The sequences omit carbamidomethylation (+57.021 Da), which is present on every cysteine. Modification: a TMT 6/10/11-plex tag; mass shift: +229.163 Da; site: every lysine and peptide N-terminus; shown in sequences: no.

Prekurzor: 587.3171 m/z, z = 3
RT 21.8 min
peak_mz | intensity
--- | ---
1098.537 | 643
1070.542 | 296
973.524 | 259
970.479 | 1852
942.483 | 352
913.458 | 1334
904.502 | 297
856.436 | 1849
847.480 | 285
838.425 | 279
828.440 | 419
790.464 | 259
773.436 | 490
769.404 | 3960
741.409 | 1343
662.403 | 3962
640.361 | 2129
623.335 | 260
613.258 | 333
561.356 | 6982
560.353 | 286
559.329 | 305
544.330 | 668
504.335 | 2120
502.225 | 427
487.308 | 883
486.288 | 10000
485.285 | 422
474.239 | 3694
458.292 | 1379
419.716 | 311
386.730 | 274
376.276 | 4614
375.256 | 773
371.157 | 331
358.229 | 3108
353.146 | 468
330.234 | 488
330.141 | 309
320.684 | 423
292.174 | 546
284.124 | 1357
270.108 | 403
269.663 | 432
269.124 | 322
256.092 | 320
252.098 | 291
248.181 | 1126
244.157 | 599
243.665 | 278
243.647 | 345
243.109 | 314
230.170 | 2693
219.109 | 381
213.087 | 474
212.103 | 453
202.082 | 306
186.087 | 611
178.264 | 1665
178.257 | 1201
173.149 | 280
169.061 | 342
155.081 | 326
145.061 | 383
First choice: QQPGESGGQTGQK
Confidence: confident, 99%
PTMs: only the fixed ones; Chemical formula: C67[13C]8H124N20[15N]2O26; Error: +1.6 ppm; Explained intensity: 78%; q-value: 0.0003; Protein's organism: Cricetulus griseus; Neutral mass: 1758.929 Da
Ion assignments: 376.28: y1, 504.34: y2, 561.36: y3, 662.40: y4, 790.46: y5, 847.48: y6, 904.50: y7, 358.23: b1, 486.29: b2, 640.36: b4, 769.40: b5, 856.44: b6, 913.46: b7, 970.48: b8, 1098.54: b9, 487.31: y2-17, 244.16: y2-17^2, 544.33: y3-17, 773.44: y5-17, 386.73: y5-18^2, 973.52: y8-18, 623.34: b4-17, 838.43: b6-18, 330.23: a1, 458.29: a2, 741.41: a5, 828.44: a6, 942.48: a8, 1070.54: a9, 145.06: int SG, 155.08: int PG, 186.09: int GQ, 202.08: int SGG, 243.11: int GGQ, 284.12: int PGE, 330.14: int SGGQ, 371.16: int PGES, 230.17: tag ion

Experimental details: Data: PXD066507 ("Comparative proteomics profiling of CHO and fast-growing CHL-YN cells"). Origin (species): Cricetulus griseus. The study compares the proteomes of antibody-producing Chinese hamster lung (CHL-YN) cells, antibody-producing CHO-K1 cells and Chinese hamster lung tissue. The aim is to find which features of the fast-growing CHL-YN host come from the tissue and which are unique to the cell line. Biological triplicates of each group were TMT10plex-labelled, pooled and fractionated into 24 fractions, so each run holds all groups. Proteins were digested with trypsin. How were the spectra acquired? On Orbitrap Fusion Lumos, using HCD.